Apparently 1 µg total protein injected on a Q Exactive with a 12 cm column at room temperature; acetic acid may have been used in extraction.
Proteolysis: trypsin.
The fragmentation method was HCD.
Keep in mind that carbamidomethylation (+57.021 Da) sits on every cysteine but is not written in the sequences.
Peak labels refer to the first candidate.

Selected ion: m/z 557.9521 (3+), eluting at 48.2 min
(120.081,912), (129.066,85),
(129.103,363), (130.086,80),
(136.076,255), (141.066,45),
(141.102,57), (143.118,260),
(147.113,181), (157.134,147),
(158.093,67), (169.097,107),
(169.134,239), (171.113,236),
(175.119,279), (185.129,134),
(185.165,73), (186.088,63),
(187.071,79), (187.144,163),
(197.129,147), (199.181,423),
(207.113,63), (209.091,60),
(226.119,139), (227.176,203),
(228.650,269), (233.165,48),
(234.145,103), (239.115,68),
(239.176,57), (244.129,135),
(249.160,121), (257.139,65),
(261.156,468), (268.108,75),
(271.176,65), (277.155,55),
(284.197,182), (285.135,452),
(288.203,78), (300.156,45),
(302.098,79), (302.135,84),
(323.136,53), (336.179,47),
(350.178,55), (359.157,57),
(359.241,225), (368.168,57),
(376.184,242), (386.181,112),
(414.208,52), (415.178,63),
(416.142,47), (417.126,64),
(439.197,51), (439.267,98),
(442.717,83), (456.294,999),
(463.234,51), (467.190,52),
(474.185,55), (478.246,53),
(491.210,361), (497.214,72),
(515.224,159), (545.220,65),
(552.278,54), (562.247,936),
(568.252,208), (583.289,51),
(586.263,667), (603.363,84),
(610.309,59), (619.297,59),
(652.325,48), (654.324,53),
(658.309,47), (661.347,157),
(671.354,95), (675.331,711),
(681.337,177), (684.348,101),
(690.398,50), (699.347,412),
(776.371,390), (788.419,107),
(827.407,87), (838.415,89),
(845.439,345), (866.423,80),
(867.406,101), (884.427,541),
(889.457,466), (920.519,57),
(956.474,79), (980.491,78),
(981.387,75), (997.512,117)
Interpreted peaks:
- y_1 +K, 147.113
- y_2 +N, 261.156
- y_3 +D, 376.184
- y_4 +D, 491.210
- y_5 +A, 562.247
- y_6 +L, 675.331
- y_7 +L, 788.419
- y_8 +G, 845.439
- b_2 +FH, 285.135
- b_3 +T, 386.181
- b_4 +E, 515.224
- b_5 +A, 586.263
- b_6 +L, 699.347
- b_6^2+, 350.178
- b_7 +Q, 827.407
- b_7^2+, 414.208
- b_8 +G, 884.427
- b_8^2+, 442.717
- b_9 +L, 997.512
- y_1-H2O, 129.103
- y_1-NH3, 130.086
- y_2-NH3, 244.129
- y_3-NH3, 359.157
- y_4-NH3, 474.185
- y_5-NH3, 545.220
- y_6-NH3, 658.309
- y_9-NH3, 956.474
- y_9-H2O^2+, 478.246
- b_3-H2O, 368.168
- b_4-H2O, 497.214
- b_5-H2O, 568.252
- b_6-H2O, 681.337
- b_8-H2O, 866.423
- b_8-NH3, 867.406
- b_9-NH3, 980.491
- a_2, 257.139
- a_6, 671.354
- p-NH3^3+, 552.278
- internal GL-CO, 143.118
- internal AL-CO, 157.134
- internal QG-CO, 158.093
- internal GL, 171.113
- internal AL, 185.129
- internal QG, 186.088
- internal AD, 187.071
- internal LL-CO, 199.181
- internal LL, 227.176
- internal HT, 239.115
- internal GLL, 284.197
- internal LAD, 300.156
- internal ADD, 302.098
- internal TEA, 302.135
- internal ADDN, 416.142
- internal HTEA, 439.197
- imm F, 120.081
ID: FHTEALQGLLADDNK (very strong)
PTMs: none; Elemental formula: C73H114N20O25; Monoisotopic mass: 1670.8264 Da; Precursor error: +4.8 ppm; Share of listed intensity explained: 65%; Bond coverage: 13 of 14; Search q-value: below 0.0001; Precursor neutral mass: 1670.834 Da